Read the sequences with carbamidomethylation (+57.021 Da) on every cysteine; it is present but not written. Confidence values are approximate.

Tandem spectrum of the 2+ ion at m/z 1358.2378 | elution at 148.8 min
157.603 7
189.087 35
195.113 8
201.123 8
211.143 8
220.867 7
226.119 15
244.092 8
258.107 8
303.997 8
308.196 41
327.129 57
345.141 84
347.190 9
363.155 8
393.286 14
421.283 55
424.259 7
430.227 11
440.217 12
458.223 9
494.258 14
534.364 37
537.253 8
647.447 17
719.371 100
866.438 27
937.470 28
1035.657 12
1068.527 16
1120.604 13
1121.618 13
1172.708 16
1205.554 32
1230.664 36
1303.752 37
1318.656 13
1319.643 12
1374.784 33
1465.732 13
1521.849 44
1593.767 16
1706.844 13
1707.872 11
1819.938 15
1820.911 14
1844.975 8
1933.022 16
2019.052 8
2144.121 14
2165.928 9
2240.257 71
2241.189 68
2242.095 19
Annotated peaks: 347.190 y3 +AEK; 494.258 y4 +F; 719.371 y6 +PQ; 866.438 y7 +F; 937.470 y8 +A; 1068.527 y9 +M; 1205.554 y10 +H; 1318.656 y11 +L; 1465.732 y12 +F; 1593.767 y13 +Q; 1706.844 y14 +L; 1819.938 y15 +L; 1933.022 y16 +I; 2240.257 y19 +PPI; 1120.604 y19^2+; 189.087 b2 +TS; 363.155 b4 +SS; 258.107 b3-H2O; 345.141 b4-H2O; 458.223 b5-H2O; 195.113 int. PP; 201.123 int. SI; 211.143 int. IP; 226.119 int. PQ; 308.196 int. IPP; 534.364 int. PPIIL; 647.447 int. PPIILL
Likeliest peptide: TSSSIPPIILLQFLHMAFPQFAEK
Posterior probability: 0.99
Mods: none; Elemental formula: C129H199N29O33S; Monoisotopic mass: 2714.4506 Da; Share of listed intensity explained: 55%; Taxon: Homo sapiens; Precursor neutral mass: 2714.461 Da; Residues the ladder does not order: T1-S2, P6-I8, P19-Q20, A22-K24

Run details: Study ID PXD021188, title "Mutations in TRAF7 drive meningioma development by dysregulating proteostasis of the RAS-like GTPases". Taxonomy: Homo sapiens. The study asks how loss of the E3 ubiquitin ligase TRAF7, mutated in meningioma, rewires the proteome of primary meningeal cells. These shotgun proteome runs likely compare TRAF7 knockdown (shTRAF7) with GFP control knockdown (shGFP), in triplicate. The sample: material: primary meningeal cells; extract: tryptic digest, total proteome. The enzyme used for digestion was trypsin. Data were collected on Q Exactive HF.